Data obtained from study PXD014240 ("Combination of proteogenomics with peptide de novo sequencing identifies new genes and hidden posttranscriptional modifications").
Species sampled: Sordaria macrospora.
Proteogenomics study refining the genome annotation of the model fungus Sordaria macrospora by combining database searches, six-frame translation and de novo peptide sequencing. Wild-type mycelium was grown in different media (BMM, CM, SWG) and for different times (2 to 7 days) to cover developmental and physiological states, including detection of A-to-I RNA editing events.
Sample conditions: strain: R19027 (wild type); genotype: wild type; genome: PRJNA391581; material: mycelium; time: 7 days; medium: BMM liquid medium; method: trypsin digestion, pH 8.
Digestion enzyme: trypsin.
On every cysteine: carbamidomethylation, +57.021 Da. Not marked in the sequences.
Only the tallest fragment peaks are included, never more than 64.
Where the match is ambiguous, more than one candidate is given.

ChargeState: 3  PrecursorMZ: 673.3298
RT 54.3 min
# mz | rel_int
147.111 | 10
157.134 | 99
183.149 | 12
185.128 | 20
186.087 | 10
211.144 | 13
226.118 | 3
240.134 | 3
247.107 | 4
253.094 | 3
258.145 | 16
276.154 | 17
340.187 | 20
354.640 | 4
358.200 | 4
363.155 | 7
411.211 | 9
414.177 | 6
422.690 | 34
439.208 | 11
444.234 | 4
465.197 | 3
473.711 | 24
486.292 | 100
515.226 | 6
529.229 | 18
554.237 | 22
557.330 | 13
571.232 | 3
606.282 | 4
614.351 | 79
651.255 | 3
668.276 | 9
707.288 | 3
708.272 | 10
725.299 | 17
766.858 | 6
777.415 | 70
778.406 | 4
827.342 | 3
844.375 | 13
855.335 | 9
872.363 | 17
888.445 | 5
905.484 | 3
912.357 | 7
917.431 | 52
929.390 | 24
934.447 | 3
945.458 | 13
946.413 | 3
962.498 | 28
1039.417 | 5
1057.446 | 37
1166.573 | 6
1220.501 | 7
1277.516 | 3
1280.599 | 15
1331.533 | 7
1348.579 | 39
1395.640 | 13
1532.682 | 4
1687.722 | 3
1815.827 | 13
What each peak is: y1+ at 147.111 | a2+ at 157.134 | internal IP-CO at 183.149 | b2+ at 185.128 | internal GQ at 186.087 | internal IP at 211.144 | internal GAP at 226.118 | internal HD at 253.094 | y2-H2O+ at 258.145 | y2+ at 276.154 | internal PLE at 340.187 | internal PGFH at 439.208 | y8-H2O++ at 444.234 | y4+ at 486.292 | internal PGFHD at 554.237 | y5+ at 557.330 | y6+ at 614.351 | internal PGFHDN at 668.276 | b15++ at 766.858 | y7+ at 777.415 | y8-NH3+ at 888.445 | y8+ at 905.484 | y17++ at 917.431 | y9-NH3+ at 945.458 | y9+ at 962.498 | y11+ at 1166.573 | y13+ at 1395.640 | b15+ at 1532.682 | y17-H2O+ at 1815.827
Call: AIPGFHDNGFGQYGAPLEK
Posterior probability: 99%
Modified residues: none
Monoisotopic mass: 2016.9694 Da
Precursor mass error: -0.9 ppm
Intensity explained: 65%
Cleavages seen: 11 of 18
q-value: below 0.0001
Protein: Glucose-methanol-choline oxidoreductase N-terminal domain-containing protein (SMACR_06953, A0A8S8ZIQ8)
Protein's organism: Sordaria macrospora
Observed mass: 2016.968 Da
Residues whose order the peaks leave open: A1-I2, P3-H6, D7-N8, G9-F10, P16-L17